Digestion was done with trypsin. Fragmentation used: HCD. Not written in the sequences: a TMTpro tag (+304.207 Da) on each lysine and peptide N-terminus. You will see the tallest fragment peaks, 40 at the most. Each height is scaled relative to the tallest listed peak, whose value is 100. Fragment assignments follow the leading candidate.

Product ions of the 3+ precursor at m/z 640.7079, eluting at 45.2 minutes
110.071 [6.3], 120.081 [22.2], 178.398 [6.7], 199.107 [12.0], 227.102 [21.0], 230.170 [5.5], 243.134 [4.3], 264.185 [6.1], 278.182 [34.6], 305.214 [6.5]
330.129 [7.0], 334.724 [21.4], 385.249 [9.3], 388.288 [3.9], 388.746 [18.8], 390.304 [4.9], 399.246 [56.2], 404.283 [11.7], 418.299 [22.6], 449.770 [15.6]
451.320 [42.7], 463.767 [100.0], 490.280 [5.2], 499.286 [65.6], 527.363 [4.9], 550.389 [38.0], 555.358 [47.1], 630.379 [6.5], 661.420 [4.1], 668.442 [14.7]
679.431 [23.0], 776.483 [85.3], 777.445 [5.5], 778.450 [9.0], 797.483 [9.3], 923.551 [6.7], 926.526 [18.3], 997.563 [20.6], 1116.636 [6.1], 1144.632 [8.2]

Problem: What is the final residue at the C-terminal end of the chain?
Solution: Lysine [K].

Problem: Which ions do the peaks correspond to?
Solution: 463.767 = b_5++ | 776.483 = y_4+ | 499.286 = b_6++ | 399.246 = b_4++ | 555.358 = b_2+ | 451.320 = y_1+ | 550.389 = y_2+ | 278.182 = b_2++ | 679.431 = y_3+ | 418.299 = b_1+ | 120.081 = imm. F | 334.724 = b_3++ | 227.102 = int PE | 997.563 = b_6+ | 388.746 = y_4++ | 926.526 = b_5+ | 668.442 = b_3+ | 199.107 = int PE-CO | 797.483 = b_4+ | 1144.632 = b_7+ | 330.129 = int EEA | 923.551 = y_5+ | 305.214 = cleaved tag | 110.071 = imm. H | 1116.636 = a_7+ | 490.280 = b_6-H2O++ | 390.304 = a_1+ | 527.363 = a_2+ | 243.134 = int LE | 661.420 = y_3-H2O+

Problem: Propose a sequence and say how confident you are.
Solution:
- LHLEEAFPEVK: secure, 99%

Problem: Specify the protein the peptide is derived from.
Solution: Adenine phosphoribosyltransferase 1 (APT1, P49435), residues 49 to 59.